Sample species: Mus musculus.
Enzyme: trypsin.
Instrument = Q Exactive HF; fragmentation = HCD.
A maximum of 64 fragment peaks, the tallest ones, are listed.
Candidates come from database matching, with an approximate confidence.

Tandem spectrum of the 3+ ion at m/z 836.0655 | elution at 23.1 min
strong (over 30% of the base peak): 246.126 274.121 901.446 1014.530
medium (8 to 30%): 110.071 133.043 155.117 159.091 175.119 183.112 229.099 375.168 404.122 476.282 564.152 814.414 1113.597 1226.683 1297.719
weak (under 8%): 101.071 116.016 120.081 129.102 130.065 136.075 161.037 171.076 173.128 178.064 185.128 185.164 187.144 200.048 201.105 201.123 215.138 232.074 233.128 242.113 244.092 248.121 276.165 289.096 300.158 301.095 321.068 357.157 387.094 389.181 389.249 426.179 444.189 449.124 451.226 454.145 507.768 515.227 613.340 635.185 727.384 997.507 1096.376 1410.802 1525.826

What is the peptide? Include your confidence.
C(+57.02)LTSAC(+57.02)C(+57.02)QDLALVLSSNHSLTR
Match confidence: near certain, 99%

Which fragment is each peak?
101.071: imm(Q)
110.071: imm(H)
133.043: a(1)
173.128: internal-LS-CO
175.119: y(1)
183.112: internal-LS-H2O
185.128: internal-LA
187.144: internal-LT-CO
201.123: internal-LS
215.138: internal-LT
232.074: internal-AC(+57.02)
244.092: internal-QD
246.126: a(2)
274.121: b(2)
276.165: y(2)
289.096: internal-C(+57.02)Q
321.068: internal-C(+57.02)C(+57.02)
357.157: b(3)-H2O
375.168: b(3)
389.249: y(3)
404.122: internal-C(+57.02)QD
444.189: b(4)-H2O
449.124: internal-C(+57.02)C(+57.02)Q
451.226: y(8)++
476.282: y(4)
507.768: y(9)++
515.227: b(5)-H2O
564.152: internal-C(+57.02)C(+57.02)QD
613.340: y(5)
727.384: y(6)
814.414: y(7)
901.446: y(8)
997.507: y(9)-NH3
1014.530: y(9)
1096.376: b(9)
1113.597: y(10)
1226.683: y(11)
1297.719: y(12)
1410.802: y(13)
1525.826: y(14)

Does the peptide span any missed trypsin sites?
Zero missed sites.

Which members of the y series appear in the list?
y1, y2, y3, y4, y5, y6, y7, y8, y9, y10, y11, y12, y13 and y14.